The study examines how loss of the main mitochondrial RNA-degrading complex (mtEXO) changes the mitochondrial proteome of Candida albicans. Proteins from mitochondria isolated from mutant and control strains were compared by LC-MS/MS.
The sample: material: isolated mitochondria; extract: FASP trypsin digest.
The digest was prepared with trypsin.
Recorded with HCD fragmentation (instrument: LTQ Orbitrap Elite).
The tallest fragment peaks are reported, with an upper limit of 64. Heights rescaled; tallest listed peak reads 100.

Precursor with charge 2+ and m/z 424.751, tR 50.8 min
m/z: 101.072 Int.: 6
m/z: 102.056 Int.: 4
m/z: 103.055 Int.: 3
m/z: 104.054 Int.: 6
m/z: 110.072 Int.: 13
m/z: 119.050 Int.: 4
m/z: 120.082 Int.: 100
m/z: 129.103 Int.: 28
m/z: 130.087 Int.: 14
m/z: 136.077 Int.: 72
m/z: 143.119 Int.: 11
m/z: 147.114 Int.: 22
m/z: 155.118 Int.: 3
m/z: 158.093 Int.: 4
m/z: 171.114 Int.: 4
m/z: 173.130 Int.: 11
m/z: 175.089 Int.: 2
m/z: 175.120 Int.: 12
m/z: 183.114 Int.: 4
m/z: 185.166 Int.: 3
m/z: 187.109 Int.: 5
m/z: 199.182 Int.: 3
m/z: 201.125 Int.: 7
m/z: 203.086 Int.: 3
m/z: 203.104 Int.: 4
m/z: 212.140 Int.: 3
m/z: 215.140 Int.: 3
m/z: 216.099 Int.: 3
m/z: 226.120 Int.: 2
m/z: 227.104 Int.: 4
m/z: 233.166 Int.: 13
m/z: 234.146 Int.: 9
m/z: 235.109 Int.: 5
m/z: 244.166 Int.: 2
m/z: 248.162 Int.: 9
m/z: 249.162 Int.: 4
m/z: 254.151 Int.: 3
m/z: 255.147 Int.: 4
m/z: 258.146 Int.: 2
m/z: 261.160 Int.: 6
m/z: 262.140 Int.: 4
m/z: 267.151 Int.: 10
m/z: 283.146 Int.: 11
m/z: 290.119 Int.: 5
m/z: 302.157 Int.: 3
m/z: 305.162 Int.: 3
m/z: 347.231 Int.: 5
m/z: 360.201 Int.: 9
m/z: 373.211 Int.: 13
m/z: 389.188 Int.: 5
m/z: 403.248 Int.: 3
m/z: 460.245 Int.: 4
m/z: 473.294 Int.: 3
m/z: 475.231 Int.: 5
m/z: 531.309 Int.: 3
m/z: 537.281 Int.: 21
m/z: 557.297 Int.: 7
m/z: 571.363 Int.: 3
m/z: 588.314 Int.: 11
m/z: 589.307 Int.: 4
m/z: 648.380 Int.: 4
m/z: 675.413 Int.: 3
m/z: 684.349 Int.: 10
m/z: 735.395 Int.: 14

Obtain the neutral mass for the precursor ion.
The m/z less the proton mass (1.00728), all multiplied by 2, is 847.487 Da.

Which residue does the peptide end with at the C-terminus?
K, lysine.

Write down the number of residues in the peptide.
8 residues.

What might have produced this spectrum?
LSAMVISK
Assignment confidence: near certain, 99%
Other possibilities: none close

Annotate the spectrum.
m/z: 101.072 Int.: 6 none
m/z: 102.056 Int.: 4 none
m/z: 103.055 Int.: 3 none
m/z: 104.054 Int.: 6 Imm-M
m/z: 110.072 Int.: 13 none
m/z: 119.050 Int.: 4 none
m/z: 120.082 Int.: 100 none
m/z: 129.103 Int.: 28 y1-H2O
m/z: 130.087 Int.: 14 y1-NH3
m/z: 136.077 Int.: 72 none
m/z: 143.119 Int.: 11 none
m/z: 147.114 Int.: 22 y1
m/z: 155.118 Int.: 3 none
m/z: 158.093 Int.: 4 none
m/z: 171.114 Int.: 4 none
m/z: 173.130 Int.: 11 a2
m/z: 175.089 Int.: 2 none
m/z: 175.120 Int.: 12 none
m/z: 183.114 Int.: 4 b2-H2O
m/z: 185.166 Int.: 3 none
m/z: 187.109 Int.: 5 none
m/z: 199.182 Int.: 3 none
m/z: 201.125 Int.: 7 b2
m/z: 203.086 Int.: 3 none
m/z: 203.104 Int.: 4 none
m/z: 212.140 Int.: 3 none
m/z: 215.140 Int.: 3 y4-NH3^2
m/z: 216.099 Int.: 3 none
m/z: 226.120 Int.: 2 none
m/z: 227.104 Int.: 4 none
m/z: 233.166 Int.: 13 none
m/z: 234.146 Int.: 9 y2
m/z: 235.109 Int.: 5 none
m/z: 244.166 Int.: 2 a3
m/z: 248.162 Int.: 9 none
m/z: 249.162 Int.: 4 none
m/z: 254.151 Int.: 3 b3-H2O
m/z: 255.147 Int.: 4 none
m/z: 258.146 Int.: 2 none
m/z: 261.160 Int.: 6 none
m/z: 262.140 Int.: 4 none
m/z: 267.151 Int.: 10 none
m/z: 283.146 Int.: 11 none
m/z: 290.119 Int.: 5 none
m/z: 302.157 Int.: 3 none
m/z: 305.162 Int.: 3 none
m/z: 347.231 Int.: 5 y3
m/z: 360.201 Int.: 9 none
m/z: 373.211 Int.: 13 none
m/z: 389.188 Int.: 5 none
m/z: 403.248 Int.: 3 none
m/z: 460.245 Int.: 4 none
m/z: 473.294 Int.: 3 none
m/z: 475.231 Int.: 5 none
m/z: 531.309 Int.: 3 none
m/z: 537.281 Int.: 21 none
m/z: 557.297 Int.: 7 none
m/z: 571.363 Int.: 3 none
m/z: 588.314 Int.: 11 none
m/z: 589.307 Int.: 4 none
m/z: 648.380 Int.: 4 y6
m/z: 675.413 Int.: 3 none
m/z: 684.349 Int.: 10 none
m/z: 735.395 Int.: 14 none